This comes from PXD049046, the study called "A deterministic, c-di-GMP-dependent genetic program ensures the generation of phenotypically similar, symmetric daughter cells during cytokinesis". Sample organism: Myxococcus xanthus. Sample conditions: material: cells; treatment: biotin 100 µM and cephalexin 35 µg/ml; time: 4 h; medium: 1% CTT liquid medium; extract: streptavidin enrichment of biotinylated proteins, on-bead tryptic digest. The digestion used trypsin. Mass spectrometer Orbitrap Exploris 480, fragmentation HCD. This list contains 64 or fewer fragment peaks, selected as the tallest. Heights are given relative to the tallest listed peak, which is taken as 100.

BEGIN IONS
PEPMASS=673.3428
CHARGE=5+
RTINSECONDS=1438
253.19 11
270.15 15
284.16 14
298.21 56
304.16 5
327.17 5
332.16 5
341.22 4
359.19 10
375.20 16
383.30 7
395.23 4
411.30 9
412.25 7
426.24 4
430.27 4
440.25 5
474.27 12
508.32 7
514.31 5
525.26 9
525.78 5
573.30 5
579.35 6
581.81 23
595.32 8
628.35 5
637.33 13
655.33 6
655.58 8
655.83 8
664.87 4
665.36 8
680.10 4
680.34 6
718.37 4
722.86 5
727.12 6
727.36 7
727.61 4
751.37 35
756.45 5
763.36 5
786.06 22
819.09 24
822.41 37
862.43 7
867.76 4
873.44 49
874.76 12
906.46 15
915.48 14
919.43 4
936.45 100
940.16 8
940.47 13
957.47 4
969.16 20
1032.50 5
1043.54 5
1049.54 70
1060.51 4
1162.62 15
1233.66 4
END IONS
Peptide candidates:
#1 STLGVSTVYVGGRPSGSADHFLMTADKNPNRK	90%
Modifications: none; Formula: C144H232N44O47S; Calculated mass: 3361.6837 Da; Precursor mass error: -1.8 ppm; Explained intensity: 22%; Backbone bonds with an ion: 10 of 31; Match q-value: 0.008; Source protein: NADH dehydrogenase I, G subunit (MXAN_2728, Q1D8S8); Position in protein: 325-356; Organism: Myxococcus xanthus; Residues the ladder does not order: S1-G4, G11-D26, P29-K32
Fragment assignments: 873.44 = y24^3, 819.09 = y23^3, 786.06 = y22^3, 969.16 = y27^3, 906.46 = y25^3, 284.16 = b3-18, 359.19 = b4, 940.16 = y26^3, 514.31 = y4, 628.35 = y5, 756.45 = y6, 440.25 = b5-18
Likely also present: LAILNANYVAER (2+, m/z 673.88): 298.21 = b3, 304.16 = y2, 375.20 = y3, 411.30 = b4, 474.27 = y4, 637.33 = y5, 751.37 = y6, 822.41 = y7, 936.45 = y8, 1049.54 = y9, 1162.62 = y10, 1233.66 = y11